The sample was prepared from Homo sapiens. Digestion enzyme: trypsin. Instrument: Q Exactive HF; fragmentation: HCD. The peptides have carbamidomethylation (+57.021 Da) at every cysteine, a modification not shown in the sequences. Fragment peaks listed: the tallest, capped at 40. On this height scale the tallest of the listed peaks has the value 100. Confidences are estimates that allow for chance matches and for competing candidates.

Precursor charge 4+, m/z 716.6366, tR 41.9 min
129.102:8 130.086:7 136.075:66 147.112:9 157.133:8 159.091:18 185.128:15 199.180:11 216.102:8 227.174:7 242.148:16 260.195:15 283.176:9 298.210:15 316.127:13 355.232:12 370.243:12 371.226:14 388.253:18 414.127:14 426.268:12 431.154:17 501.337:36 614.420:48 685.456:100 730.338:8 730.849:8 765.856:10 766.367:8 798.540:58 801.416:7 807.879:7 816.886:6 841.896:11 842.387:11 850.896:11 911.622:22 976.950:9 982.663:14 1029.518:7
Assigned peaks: 147.112 (y1 +K); 260.195 (y2 +L); 388.253 (y3 +Q); 501.337 (y4 +L); 614.420 (y5 +L); 685.456 (y6 +A); 798.540 (y7 +L); 911.622 (y8 +L); 982.663 (y9 +A); 316.127 (b2 +WE); 431.154 (b3 +D); 730.338 (b12 2+); 765.856 (b13 2+ +A); 976.950 (b17 2+); 129.102 (y1-H2O); 130.086 (y1-NH3); 370.243 (y3-H2O); 371.226 (y3-NH3); 850.896 (b15-H2O 2+); 157.133 (internal-AL-CO); 185.128 (internal-AL); 199.180 (internal-LL-CO); 227.174 (internal-LL); 242.148 (internal-QL); 283.176 (internal-PGK); 298.210 (internal-ALL); 355.232 (internal-LLQ); 426.268 (internal-ALLQ); 136.075 (Imm-Y); 159.091 (Imm-W)
Peptide candidates:
1. WEDPGKQLYNVEATSYALLALLQLK, 99%
Formula: C133H207N31O39; Bond coverage: 13 of 24; Protein's organism: Homo sapiens; Stretches of unproven order: W1-E2, P4-E12, T14-Y16